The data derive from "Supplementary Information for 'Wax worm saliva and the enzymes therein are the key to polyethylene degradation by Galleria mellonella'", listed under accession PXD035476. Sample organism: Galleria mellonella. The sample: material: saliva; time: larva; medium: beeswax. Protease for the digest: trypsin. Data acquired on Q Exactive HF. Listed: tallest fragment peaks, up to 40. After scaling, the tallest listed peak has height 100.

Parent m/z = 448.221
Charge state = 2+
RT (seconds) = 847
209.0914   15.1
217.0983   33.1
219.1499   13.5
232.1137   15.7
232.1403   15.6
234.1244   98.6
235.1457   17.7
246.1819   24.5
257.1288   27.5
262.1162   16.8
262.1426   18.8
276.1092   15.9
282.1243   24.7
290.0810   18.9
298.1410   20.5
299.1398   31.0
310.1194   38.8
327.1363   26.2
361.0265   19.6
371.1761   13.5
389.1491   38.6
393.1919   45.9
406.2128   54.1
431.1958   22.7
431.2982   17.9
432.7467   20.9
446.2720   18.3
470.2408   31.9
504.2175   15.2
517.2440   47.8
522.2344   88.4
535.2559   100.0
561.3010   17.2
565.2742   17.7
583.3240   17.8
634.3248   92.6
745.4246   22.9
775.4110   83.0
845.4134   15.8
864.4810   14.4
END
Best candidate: NFVEC(+57.02)VK - good, 95%
Formula: C39H62N10O12S | Calculated mass: 894.4269 Da | Share of listed intensity explained: 37% | Backbone bonds with an ion: 4 of 6 | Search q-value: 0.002 | Stretches of unproven order: N1-F2, V6-K7
Fragment ions: 234.1244 a2; 246.1819 y2; 262.1162 b2; 389.1491 int VEC(+57.02); 406.2128 y3; 517.2440 y4-18; 535.2559 y4; 634.3248 y5